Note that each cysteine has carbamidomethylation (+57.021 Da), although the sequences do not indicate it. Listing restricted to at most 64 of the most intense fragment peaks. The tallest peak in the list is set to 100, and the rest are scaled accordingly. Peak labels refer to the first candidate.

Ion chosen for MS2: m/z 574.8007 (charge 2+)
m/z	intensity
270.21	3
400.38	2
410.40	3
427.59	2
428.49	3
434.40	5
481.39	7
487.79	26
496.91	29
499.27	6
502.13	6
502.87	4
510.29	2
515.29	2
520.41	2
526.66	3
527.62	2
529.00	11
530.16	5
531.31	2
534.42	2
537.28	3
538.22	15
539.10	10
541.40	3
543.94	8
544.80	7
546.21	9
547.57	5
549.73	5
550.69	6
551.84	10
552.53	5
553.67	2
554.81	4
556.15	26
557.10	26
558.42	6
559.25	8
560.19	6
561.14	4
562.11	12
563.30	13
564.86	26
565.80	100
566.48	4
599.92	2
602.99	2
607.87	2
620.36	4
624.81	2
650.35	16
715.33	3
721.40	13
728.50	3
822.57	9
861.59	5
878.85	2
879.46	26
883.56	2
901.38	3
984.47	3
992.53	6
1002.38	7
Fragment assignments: {"434.40": "y3", "563.30": "y4", "650.35": "y5", "721.40": "y6", "822.57": "y7", "879.46": "y8", "992.53": "y9", "496.91": "y9(2+)", "270.21": "b3", "499.27": "b6", "715.33": "b8", "901.38": "b9", "487.79": "y9-H2O(2+)", "481.39": "b6-H2O", "883.56": "b9-H2O", "984.47": "b10-H2O", "546.21": "y4-NH3 or y10(2+)", "565.80": "p-H2O(2+)"}
Candidate: GVIGTASEWTK (firm)
Explained intensity: 49% | Cleavages seen: 8 of 10 | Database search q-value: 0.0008 | Source protein: Ribosome quality control complex subunit 1 (RQC1, Q05468) | Species: Saccharomyces cerevisiae | Observed mass: 1147.587 Da | Order taken from the database: G1-V2, T10-K11

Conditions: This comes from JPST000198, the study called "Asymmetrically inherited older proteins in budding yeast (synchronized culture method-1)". The sample was prepared from Saccharomyces cerevisiae. Sample details: material: mother cells; treatment: alpha-factor synchronization; time: one cell cycle after G1 release; fraction: fraction 12. The protease used was trypsin. Instrument = LTQ Orbitrap. Fragments were measured at unit resolution, so match them within 0.5 m/z.